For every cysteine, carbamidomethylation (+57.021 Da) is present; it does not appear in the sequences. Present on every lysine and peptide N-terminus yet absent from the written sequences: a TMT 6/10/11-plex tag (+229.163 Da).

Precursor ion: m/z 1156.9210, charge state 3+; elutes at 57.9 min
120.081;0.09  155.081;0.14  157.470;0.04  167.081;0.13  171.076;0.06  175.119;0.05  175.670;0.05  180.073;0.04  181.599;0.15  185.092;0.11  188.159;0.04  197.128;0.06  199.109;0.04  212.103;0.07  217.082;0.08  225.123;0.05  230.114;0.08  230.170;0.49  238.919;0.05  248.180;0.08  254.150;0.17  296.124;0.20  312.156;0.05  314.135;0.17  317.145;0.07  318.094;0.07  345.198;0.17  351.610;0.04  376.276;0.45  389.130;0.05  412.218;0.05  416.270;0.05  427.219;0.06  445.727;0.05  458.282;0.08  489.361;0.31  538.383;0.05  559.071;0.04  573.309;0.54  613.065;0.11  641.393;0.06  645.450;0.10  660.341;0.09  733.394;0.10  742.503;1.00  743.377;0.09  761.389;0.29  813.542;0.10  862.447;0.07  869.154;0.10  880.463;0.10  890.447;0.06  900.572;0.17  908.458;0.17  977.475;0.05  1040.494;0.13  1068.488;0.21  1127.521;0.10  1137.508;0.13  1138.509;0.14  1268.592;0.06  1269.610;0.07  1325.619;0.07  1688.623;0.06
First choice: DLDSTFCSLGASDDPSELSTQLSAPGVLK
ID confidence: near certain
Formula: C143[13C]8H244N34[15N]2O54S; Monoisotopic mass: 3467.7383 Da; Explained intensity: 79%; Cleavages seen: 14 of 28; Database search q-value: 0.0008; Protein match: Rap associating with DIL domain (Radil, A0A8I5ZWZ1); Location: 76-104; Species: Rattus norvegicus; Neutral mass: 3467.741 Da; Residues whose order the peaks leave open: S8-G10, A11-L22, G26-V27
Peaks accounted for:
120.081  F immonium
155.081  int. PG
167.081  int. PS-H2O
185.092  int. PS
212.103  int. TQ-H2O
217.082  int. SE
230.114  int. TQ
230.170  whole tag
254.150  int. PGV
296.124  int. PSE-H2O
314.135  int. PSE
317.145  int. STQ
318.094  int. SDD
345.198  b1
376.276  y1
389.130  int. ASDD
427.219  int. PSEL
458.282  b2
489.361  y2
573.309  b3
645.450  y4
660.341  b4
733.394  a5
742.503  y5
743.377  b5-H2O
761.389  b5
813.542  y6
880.463  a6
890.447  b6-H2O
900.572  y7
908.458  b6
1040.494  a7
1068.488  b7
1137.508  b8-H2O
1138.509  b8-H2O isotope
1325.619  b10

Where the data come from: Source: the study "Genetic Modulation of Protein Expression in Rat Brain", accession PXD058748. The origin of the sample is Rattus norvegicus. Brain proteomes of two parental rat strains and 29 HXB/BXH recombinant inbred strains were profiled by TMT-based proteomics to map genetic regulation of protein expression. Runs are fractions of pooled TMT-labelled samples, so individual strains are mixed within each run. Sample conditions: material: whole brain. The proteins underwent trypsin digestion. These are HCD spectra acquired on Orbitrap Fusion.